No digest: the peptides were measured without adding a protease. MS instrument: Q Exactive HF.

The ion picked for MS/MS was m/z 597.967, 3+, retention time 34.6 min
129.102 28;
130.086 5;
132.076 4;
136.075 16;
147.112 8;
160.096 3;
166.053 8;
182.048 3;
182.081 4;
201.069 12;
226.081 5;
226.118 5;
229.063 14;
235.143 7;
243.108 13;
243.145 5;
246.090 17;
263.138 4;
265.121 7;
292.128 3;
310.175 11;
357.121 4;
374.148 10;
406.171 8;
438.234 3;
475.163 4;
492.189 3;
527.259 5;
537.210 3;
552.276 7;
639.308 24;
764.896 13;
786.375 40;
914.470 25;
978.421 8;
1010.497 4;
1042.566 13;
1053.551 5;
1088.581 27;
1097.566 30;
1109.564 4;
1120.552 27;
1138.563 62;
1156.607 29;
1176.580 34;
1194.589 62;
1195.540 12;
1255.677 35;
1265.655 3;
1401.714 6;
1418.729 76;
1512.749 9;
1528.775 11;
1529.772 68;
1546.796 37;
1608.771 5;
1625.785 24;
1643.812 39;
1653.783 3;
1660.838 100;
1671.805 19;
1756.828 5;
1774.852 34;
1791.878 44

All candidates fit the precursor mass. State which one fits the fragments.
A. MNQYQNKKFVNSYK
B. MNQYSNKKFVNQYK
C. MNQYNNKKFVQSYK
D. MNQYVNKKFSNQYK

Answer: D, MNQYVNKKFSNQYK.

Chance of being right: 0.99
Fragment annotation: [(1660.838, "y(13)"), (1418.729, "y(11)"), (1529.772, "y(12)-NH3"), (1791.878, "parent"), (786.375, "y(6)"), (1643.812, "y(13)-NH3"), (1546.796, "y(12)"), (1255.677, "y(10)"), (1156.607, "y(9)"), (129.102, "y(1)-H2O"), (914.470, "y(7)"), (639.308, "y(5)"), (246.090, "b(2)"), (136.075, "immonium Y"), (229.063, "b(2)-NH3"), (243.108, "int. NQ"), (764.896, "y(12)-H2O++"), (1042.566, "y(8)"), (1528.775, "y(12)-H2O"), (310.175, "y(2)"), (374.148, "b(3)"), (406.171, "int. NQY"), (147.112, "y(1)"), (552.276, "y(4)"), (235.143, "int. YV-CO"), (1401.714, "y(11)-NH3"), (130.086, "y(1)-NH3"), (243.145, "int. NK"), (263.138, "int. YV"), (357.121, "b(3)-NH3"), (537.210, "b(4)"), (292.128, "int. QY"), (438.234, "y(3)")]